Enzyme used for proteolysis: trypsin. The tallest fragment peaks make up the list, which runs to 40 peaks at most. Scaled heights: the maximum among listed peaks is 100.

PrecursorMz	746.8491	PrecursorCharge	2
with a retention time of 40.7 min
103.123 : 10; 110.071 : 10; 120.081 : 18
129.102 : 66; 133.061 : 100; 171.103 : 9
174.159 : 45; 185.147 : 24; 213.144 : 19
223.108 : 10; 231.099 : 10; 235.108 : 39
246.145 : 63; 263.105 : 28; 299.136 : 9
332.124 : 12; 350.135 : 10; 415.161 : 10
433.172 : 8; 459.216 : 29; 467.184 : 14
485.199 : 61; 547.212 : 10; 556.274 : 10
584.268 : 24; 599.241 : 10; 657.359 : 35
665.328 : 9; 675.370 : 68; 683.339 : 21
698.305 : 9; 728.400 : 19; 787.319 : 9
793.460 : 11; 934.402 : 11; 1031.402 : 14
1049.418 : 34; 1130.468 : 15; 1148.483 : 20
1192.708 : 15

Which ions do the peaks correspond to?
133.061 y(1); 246.145 y(2); 485.199 int PNSAD; 235.108 a(2); 1049.418 b(10); 263.105 b(2); 584.268 int PNSADV; 1148.483 b(11); 120.081 imm(F); 1130.468 b(11)-H2O; 1031.402 b(10)-H2O; 332.124 b(3)-H2O; 934.402 b(9); 350.135 b(3); 547.212 b(5)-H2O; 299.136 int PNS; 433.172 b(4)-H2O

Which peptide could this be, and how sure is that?
DFSTNPNSADVVLN
Match probability: 99%

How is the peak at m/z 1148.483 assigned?
At m/z 1148.483: b(11), corresponding to the first 11 residues (DFSTNPNSADV), charge 1+.

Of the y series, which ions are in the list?
y1 and y2.

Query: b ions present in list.
b2, b3, b9, b10 and b11.

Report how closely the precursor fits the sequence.
Against the calculated m/z of 746.8494, the error is -0.3 ppm.